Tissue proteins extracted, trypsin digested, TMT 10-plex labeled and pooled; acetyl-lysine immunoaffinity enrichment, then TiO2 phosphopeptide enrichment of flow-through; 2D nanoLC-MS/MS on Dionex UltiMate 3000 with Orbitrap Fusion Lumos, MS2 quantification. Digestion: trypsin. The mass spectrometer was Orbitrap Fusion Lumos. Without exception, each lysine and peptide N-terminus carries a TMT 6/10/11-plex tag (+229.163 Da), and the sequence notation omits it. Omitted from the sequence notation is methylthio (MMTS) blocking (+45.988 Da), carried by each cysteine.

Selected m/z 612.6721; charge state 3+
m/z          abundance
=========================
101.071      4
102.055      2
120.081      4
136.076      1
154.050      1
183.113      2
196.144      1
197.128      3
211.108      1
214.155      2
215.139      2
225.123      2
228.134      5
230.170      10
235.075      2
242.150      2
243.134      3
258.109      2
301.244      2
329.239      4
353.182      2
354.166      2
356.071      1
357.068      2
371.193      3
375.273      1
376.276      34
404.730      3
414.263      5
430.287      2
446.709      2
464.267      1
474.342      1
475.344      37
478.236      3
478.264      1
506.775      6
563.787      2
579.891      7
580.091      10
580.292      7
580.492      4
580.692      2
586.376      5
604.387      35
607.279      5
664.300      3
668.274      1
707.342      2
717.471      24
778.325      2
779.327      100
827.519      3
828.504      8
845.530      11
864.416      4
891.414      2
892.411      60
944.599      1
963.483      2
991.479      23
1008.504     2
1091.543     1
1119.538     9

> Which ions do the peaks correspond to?
imm. Q = 101.071 | imm. E = 102.055 | int. QL-CO = 214.155 | int. LE-CO = 215.139 | int. LE-H2O = 225.123 | int. VQ = 228.134 | intact tag = 230.170 | int. QL = 242.150 | int. LE = 243.134 | a1 = 301.244 | b1 = 329.239 | int. QLE-H2O = 353.182 | int. QLE = 371.193 | y1 = 376.276 | y5-H2O++ = 414.263 | y2 = 475.344 | b2 = 478.236 | y3-H2O = 586.376 | y3 = 604.387 | b3 = 607.279 | b4 = 664.300 | y4 = 717.471 | b5 = 779.327 | y5-H2O = 827.519 | y5-NH3 = 828.504 | y5 = 845.530 | a6 = 864.416 | b6 = 892.411 | y6 = 944.599 | a7 = 963.483 | b7 = 991.479 | a8 = 1091.543 | b8 = 1119.538

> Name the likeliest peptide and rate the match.
VCEGDIVQLEVK
Estimated probability: 0.99
Alternatives: n/a

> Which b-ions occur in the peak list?
b1, b2, b3, b4, b5, b6, b7 and b8.

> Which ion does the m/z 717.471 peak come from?
The peak at m/z 717.471 is assigned to y4, which represents the last 4 residues (LEVK), charge 1+.

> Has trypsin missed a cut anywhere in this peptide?
No, none.